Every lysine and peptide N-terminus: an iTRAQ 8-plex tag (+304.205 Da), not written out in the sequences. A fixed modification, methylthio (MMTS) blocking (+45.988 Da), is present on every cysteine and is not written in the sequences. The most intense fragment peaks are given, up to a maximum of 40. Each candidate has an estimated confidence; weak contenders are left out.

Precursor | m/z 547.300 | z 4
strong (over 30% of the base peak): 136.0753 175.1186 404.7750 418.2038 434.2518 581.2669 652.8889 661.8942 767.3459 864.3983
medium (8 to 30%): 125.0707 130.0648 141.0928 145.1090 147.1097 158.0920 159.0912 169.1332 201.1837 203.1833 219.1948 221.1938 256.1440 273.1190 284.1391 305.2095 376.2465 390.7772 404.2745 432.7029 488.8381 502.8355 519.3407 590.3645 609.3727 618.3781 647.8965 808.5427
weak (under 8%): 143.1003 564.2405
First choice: AKPVSSGSPWYGADR
Confidence: 99%
Other candidates: nothing close
Formula: C84[13C]14H152N26[15N]2O28 | Theoretical neutral mass: 2185.1741 Da | Explained intensity: 73% | Cleavages seen: 9 of 14 | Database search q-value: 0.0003 | Precursor neutral mass: 2185.171 Da
Fragment ions: [(581.2669, "y5"), (404.7750, "b2^2"), (418.2038, "y4"), (136.0753, "imm. Y"), (175.1186, "y1"), (767.3459, "y6"), (652.8889, "b8-H2O^2"), (661.8942, "b8^2"), (864.3983, "y7"), (502.8355, "b4^2"), (284.1391, "internal PW"), (376.2465, "b1"), (256.1440, "internal PW-CO"), (618.3781, "b7^2"), (432.7029, "y7^2"), (159.0912, "imm. W"), (305.2095, "intact tag"), (609.3727, "b7-H2O^2"), (158.0920, "y1-NH3"), (273.1190, "y2-NH3"), (808.5427, "b2"), (564.2405, "y5-NH3")]

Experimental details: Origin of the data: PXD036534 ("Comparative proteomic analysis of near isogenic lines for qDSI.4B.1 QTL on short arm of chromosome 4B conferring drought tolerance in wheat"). Organism of origin: Triticum aestivum. Sample conditions: strain: near-isogenic line pair qDSI.4B.1-8; material: flag leaf; time: 7 days after anthesis; fraction: 8. The proteins underwent trypsin digestion. Spectra from Q Exactive HF.